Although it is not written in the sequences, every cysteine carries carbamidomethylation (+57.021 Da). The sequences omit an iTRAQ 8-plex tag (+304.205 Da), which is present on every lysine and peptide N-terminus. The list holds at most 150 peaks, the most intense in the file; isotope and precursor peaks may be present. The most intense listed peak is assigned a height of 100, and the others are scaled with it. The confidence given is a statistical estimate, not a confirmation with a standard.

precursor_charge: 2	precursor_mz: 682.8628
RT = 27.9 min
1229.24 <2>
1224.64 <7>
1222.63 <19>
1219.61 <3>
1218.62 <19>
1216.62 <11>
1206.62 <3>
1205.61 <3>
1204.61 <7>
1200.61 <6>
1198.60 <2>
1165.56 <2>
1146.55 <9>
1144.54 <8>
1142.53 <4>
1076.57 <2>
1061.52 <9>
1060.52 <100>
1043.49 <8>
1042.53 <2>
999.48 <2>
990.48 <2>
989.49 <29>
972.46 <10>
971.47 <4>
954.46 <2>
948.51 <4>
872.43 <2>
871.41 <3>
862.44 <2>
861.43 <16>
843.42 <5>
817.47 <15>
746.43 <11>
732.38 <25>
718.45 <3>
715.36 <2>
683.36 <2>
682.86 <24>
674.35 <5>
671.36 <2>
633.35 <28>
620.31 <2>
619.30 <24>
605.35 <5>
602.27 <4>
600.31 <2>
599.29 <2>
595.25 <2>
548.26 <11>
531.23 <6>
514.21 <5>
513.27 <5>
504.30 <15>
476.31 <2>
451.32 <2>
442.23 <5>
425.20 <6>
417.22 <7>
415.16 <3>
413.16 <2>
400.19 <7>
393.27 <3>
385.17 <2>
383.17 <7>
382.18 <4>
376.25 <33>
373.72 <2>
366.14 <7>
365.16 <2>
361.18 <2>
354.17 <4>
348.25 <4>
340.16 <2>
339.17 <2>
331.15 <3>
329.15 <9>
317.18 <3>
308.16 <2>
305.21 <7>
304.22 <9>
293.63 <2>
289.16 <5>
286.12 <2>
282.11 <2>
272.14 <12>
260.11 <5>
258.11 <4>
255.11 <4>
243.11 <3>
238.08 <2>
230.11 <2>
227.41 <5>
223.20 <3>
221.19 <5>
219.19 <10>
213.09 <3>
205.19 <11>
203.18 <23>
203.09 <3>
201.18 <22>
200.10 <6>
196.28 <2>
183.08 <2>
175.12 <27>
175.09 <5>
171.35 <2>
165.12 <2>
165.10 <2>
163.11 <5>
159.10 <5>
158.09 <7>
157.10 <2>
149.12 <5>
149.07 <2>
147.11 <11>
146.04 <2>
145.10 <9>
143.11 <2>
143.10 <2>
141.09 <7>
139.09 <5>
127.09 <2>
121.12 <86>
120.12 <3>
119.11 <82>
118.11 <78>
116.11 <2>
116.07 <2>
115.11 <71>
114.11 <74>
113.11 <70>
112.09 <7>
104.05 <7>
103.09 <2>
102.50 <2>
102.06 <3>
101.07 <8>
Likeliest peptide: AQEIAMQNR (confidence 0.99)
Modifications: only the fixed ones
Precursor error: -5.4 ppm
Cleavages seen: 8 of 8
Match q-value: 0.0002
Order not shown by the fragments: none
Assignments: imm Q at 101.07 | imm E at 102.06 | imm M at 104.05 | imm R-NH3 at 112.09 | reporter ion at 113.11 | reporter ion at 114.11 | reporter ion at 115.11 | reporter ion at 116.11 | reporter ion at 118.11 | reporter ion at 119.11 | reporter ion at 120.12 | reporter ion at 121.12 | y1-NH3+ at 158.09 | y1+ at 175.12 | y2-NH3+ at 272.14 | y2+ at 289.16 | int. AMQ at 331.15 | a1+ at 348.25 | b1+ at 376.25 | y3-NH3+ at 400.19 | y3+ at 417.22 | int. QEIA at 442.23 | a2+ at 476.31 | b2+ at 504.30 | y4-NH3+ at 531.23 | y4+ at 548.26 | y5-NH3+ at 602.27 | a3+ at 605.35 | y5+ at 619.30 | y5+ iso1 at 620.31 | b3+ at 633.35 | precursor-NH3++ at 674.35 | precursor++ at 682.86 | precursor++ iso1 at 683.36 | y6-NH3+ at 715.36 | y6+ at 732.38 | b4+ at 746.43 | b5+ at 817.47 | y7-H2O+ at 843.42 | y7+ at 861.43 | y7+ iso1 at 862.44 | b6+ at 948.51 | y8-H2O+ at 971.47 | y8-NH3+ at 972.46 | y8+ at 989.49 | b7+ at 1076.57

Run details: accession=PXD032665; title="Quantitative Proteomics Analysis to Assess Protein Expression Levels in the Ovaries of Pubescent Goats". The specimen is from Capra hircus. Experimental condition: strain: Anhui white goat; material: ovary; itraq mix: prepubertal and pubertal ovaries. The sample was digested using trypsin. Spectra were acquired on Q Exactive HF.